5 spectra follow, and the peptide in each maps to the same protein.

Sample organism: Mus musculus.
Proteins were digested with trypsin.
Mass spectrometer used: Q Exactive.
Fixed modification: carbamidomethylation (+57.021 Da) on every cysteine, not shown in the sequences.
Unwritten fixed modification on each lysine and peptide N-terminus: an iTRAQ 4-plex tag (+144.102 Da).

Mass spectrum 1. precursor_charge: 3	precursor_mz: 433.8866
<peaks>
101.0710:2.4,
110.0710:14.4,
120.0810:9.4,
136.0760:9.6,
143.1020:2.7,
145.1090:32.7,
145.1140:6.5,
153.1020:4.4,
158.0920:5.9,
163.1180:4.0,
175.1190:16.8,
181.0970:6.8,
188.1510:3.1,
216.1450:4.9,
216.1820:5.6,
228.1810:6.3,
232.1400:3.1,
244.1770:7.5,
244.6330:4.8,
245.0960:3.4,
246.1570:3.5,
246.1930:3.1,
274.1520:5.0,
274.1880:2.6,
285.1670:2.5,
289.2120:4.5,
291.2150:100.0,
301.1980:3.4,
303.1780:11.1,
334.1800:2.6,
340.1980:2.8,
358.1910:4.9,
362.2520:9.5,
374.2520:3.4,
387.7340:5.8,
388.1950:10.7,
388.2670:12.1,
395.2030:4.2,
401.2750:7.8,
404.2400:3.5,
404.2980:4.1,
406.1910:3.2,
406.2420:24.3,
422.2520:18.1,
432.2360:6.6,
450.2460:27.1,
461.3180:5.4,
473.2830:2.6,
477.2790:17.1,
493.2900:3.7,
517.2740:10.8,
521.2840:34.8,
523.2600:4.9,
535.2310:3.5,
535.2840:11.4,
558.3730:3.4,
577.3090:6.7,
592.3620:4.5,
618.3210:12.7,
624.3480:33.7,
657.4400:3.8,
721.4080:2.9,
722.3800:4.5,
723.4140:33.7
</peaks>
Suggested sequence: ASFAPM[Oxidation]EDK, 0.99
Assigned peaks:
y_1 291.2150
b_4 521.2840
cleaved tag 145.1090
b_3 450.2460
y_2 406.2420
a_3 422.2520
y_4-CH4SO 618.3210
y_3 535.2840
b_2 303.1780
y_3-H2O 517.2740
F immonium 120.0810
b_3-H2O 432.2360
b_1 216.1450
a_4 493.2900
internal PM[Oxidation] 245.0960
a_1 188.1510
y_1-NH3 274.1880
b_2-H2O 285.1670

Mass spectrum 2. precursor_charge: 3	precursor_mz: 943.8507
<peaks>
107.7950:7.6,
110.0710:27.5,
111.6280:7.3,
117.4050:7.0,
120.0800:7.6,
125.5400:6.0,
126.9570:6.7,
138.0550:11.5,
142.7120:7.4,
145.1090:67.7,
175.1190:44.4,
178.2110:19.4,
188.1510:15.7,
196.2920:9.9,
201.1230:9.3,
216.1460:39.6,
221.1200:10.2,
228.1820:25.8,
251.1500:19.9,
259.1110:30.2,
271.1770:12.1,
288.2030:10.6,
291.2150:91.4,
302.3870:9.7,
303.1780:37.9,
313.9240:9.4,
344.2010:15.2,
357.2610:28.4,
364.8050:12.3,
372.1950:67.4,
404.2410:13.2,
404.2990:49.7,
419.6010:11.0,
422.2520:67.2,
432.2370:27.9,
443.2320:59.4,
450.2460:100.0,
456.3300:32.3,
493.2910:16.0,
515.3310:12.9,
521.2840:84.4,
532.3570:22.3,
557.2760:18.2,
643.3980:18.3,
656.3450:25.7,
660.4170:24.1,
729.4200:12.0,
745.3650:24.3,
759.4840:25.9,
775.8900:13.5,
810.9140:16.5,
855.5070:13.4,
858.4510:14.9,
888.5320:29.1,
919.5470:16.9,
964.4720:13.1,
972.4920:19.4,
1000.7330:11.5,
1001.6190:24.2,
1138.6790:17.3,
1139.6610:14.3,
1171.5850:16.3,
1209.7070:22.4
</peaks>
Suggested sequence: ASFAPMEDKLNQAHLEVQQLK, 0.99
Assigned peaks:
b_3 450.2460
y_1 291.2150
b_4 521.2840
cleaved tag 145.1090
a_3 422.2520
y_2 404.2990
b_1 216.1460
b_2 303.1780
y_6 888.5320
b_3-H2O 432.2370
H immonium 110.0710
y_5 759.4840
internal PMEDK 745.3650
y_7 1001.6190
y_4 660.4170
y_9 1209.7070
y_3 532.3570
internal HL 251.1500
y_8 1138.6790
b_12++ 810.9140
a_4 493.2910
a_1 188.1510
internal PMEDKL 858.4510
y_3-NH3 515.3310
F immonium 120.0800

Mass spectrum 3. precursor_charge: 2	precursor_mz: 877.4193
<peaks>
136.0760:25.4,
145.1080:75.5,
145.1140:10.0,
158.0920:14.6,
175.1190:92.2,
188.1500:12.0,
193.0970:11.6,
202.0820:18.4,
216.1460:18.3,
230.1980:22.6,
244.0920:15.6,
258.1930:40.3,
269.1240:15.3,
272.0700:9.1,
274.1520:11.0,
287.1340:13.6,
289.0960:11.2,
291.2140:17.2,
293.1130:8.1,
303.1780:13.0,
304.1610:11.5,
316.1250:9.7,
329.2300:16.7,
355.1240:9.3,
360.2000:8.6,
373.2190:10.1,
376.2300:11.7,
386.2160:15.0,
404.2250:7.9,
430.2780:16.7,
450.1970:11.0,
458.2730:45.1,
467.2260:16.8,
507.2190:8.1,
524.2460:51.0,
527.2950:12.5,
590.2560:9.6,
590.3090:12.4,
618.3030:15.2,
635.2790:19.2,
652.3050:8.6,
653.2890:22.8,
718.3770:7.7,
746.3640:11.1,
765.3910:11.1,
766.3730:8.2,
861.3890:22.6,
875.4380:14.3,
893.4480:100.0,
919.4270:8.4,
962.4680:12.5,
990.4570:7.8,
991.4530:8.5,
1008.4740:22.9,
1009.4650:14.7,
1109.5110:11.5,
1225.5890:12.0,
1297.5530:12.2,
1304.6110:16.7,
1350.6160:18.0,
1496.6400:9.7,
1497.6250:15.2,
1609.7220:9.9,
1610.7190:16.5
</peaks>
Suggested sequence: LAECQDQLQGYER, 0.99
Assigned peaks:
y_7 893.4480
y_1 175.1190
cleaved tag 145.1080
y_4 524.2460
b_3 458.2730
b_1 258.1930
Y immonium 136.0760
y_8 1008.4740
b_6 861.3890
a_1 230.1980
y_5-NH3 635.2790
y_3 467.2260
b_2 329.2300
a_3 430.2780
internal QD 244.0920
b_4 618.3030
y_1-NH3 158.0920
y_7-H2O 875.4380
y_2-NH3 287.1340
a_4 590.3090
y_2 304.1610
internal CQ 289.0960
b_5 746.3640
y_6 765.3910
y_3-NH3 450.1970
y_12 1496.6400
y_5 652.3050
y_8-NH3 991.4530
internal YE 293.1130
y_4-NH3 507.2190
y_8-H2O 990.4570

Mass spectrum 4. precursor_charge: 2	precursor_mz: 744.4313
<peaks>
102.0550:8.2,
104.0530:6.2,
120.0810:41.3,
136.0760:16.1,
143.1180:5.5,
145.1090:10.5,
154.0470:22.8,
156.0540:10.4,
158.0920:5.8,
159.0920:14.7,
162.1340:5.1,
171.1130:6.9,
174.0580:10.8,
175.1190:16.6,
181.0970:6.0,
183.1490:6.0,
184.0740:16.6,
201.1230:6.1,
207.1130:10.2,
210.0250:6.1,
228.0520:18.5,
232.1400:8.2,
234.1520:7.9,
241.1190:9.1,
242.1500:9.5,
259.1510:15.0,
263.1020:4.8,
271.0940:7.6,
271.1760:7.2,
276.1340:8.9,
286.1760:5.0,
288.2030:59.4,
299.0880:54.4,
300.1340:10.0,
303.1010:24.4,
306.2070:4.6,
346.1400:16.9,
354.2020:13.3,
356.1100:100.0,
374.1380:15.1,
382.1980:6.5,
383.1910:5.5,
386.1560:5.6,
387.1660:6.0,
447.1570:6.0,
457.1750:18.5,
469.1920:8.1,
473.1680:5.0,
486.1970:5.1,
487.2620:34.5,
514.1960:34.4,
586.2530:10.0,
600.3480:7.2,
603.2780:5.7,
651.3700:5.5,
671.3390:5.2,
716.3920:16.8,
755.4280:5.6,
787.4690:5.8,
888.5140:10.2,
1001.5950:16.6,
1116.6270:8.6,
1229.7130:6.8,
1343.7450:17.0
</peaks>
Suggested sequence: NIDLTAIISDLR, 0.99
Assigned peaks:
y_2 288.2030
b_3 487.2620
y_9 1001.5950
y_1 175.1190
b_1 259.1510
cleaved tag 145.1090
y_8 888.5140
y_10 1116.6270
y_2-NH3 271.1760
b_4 600.3480
y_11 1229.7130
y_1-NH3 158.0920
y_7 787.4690
internal LTA 286.1760

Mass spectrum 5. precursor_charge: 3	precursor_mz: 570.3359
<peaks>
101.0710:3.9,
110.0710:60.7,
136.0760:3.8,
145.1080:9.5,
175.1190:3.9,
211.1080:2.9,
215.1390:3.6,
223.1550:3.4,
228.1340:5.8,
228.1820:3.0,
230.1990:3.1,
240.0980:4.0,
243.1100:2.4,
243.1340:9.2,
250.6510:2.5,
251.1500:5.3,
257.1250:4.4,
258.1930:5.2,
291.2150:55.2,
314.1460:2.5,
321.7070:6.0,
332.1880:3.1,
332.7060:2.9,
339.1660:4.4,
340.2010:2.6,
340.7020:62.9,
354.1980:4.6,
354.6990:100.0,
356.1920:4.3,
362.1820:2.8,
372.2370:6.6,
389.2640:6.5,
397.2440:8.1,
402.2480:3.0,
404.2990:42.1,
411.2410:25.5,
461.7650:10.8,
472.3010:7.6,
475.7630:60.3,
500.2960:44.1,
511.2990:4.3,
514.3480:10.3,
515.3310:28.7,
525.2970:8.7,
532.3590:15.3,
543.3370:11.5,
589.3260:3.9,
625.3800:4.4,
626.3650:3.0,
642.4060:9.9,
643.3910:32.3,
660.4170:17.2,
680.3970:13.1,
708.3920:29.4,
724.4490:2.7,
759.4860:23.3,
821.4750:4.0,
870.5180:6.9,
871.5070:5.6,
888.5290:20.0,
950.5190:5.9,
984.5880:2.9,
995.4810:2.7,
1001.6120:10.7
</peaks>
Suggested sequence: LNQAHLEVQQLK, 0.99
Assigned peaks:
b_5++ 354.6990
H immonium 110.0710
b_7++ 475.7630
y_1 291.2150
b_3 500.2960
y_2 404.2990
y_4-NH3 643.3910
b_5 708.3920
y_3-NH3 515.3310
b_6++ 411.2410
y_5 759.4860
y_6 888.5290
y_4 660.4170
y_3 532.3590
a_5 680.3970
y_7 1001.6120
y_3-H2O 514.3480
y_4-H2O 642.4060
cleaved tag 145.1080
internal LE 243.1340
b_8++ 525.2970
a_3 472.3010
y_6-H2O 870.5180
b_2 372.2370
b_7 950.5190
internal VQ 228.1340
y_6-NH3 871.5070
internal HL 251.1500
b_1 258.1930
internal QQ 257.1250
internal VQQ 356.1920
b_6 821.4750
b_9++ 589.3260
Q immonium 101.0710
internal LE-CO 215.1390
internal HL-CO 223.1550
a_1 230.1990
y_7-NH3 984.5880
internal NQA 314.1460
internal NQ 243.1100

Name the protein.
Outer dense fiber protein 2 (Odf2, A3KGV1).

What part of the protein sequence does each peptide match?
ASFAPMEDK (513-521), ASFAPMEDKLNQAHLEVQQLK (513-533), LNQAHLEVQQLK (522-533), LAECQDQLQGYER (610-622), NIDLTAIISDLR (624-635).

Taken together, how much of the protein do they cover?
6%, that is 46 of 830 residues.